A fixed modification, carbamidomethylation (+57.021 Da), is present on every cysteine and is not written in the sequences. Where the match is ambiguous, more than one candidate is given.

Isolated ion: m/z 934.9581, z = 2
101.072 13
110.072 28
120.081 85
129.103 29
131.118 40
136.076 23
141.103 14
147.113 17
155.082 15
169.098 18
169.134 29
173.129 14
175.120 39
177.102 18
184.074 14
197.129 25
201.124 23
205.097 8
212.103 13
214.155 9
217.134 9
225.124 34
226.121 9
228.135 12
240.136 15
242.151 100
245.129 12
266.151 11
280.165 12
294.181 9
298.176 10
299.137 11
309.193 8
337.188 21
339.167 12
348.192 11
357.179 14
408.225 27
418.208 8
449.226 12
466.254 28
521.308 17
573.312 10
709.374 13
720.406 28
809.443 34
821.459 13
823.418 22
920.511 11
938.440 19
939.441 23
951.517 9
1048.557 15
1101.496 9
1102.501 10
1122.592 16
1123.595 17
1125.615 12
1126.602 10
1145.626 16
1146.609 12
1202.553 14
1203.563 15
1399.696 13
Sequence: LSLSDCASDVTPTSIFR - high
Elemental formula: C79H129N21O29S
Calculated mass: 1867.8986 Da
Precursor mass error: +1.6 ppm
Backbone bonds with an ion: 6 of 16
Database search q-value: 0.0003
Source protein: Uncharacterized protein (NCU05723, U9WGC6)
Species: Neurospora crassa
Measured neutral mass: 1867.902 Da
Peaks accounted for:
* 120.081 = immonium F
* 175.120 = y1
* 720.406 = y6
* 201.124 = b2
* 1123.595 = y10 isotope
* 1122.592 = y10
* 173.129 = a2
* 821.459 = y7
* 920.511 = y8

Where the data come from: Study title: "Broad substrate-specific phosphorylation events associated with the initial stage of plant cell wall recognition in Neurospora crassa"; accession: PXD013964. Derived from Neurospora crassa. The sample: strain: FGSC 2489; genotype: wild type; medium: Vogel's salts, pre-grown on 2% sucrose; treatment: D-xylose; dose: 2 mM; time: 2 minute. enzyme=trypsin. Spectra were acquired on Q Exactive.